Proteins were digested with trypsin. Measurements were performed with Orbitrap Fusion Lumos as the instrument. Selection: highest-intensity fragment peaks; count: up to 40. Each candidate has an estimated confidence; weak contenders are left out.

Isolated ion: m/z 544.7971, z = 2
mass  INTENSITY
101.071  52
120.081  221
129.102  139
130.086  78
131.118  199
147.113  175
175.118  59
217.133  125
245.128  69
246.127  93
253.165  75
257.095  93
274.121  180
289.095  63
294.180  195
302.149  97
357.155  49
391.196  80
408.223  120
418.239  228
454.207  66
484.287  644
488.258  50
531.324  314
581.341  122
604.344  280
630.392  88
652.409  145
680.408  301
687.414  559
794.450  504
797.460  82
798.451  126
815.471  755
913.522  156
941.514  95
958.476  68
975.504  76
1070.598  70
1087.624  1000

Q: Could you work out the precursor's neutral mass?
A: The m/z less the proton mass (1.00728), all multiplied by 2, is 1087.580 Da.

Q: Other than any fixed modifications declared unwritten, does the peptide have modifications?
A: Yes, specifically carbamidomethylation on C2.

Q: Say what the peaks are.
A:
| m/z | ion |
|---|---|
| 175.118 | y1 +R |
| 418.239 | y4 +GSV |
| 531.324 | y5 +L |
| 630.392 | y6 +V |
| 687.414 | y7 +G |
| 815.471 | y8 +Q |
| 975.504 | y9 +C(+57.02) |
| 488.258 | y9 2+ |
| 274.121 | b2 +LC(+57.02) |
| 797.460 | y8-H2O |
| 798.451 | y8-NH3 |
| 958.476 | y9-NH3 |
| 246.127 | a2 |
| 101.071 | Q immonium |

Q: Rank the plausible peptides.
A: LC(+57.02)QGVLGSVR
Estimated probability: 0.99

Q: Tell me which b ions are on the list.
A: b2.

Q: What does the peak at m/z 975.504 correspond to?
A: The ion observed at m/z 975.504 is y9. It represents the last 9 residues (CQGVLGSVR), charge 1+.

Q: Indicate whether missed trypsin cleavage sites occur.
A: No missed sites.

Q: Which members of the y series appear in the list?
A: y1, y4, y5, y6, y7, y8 and y9.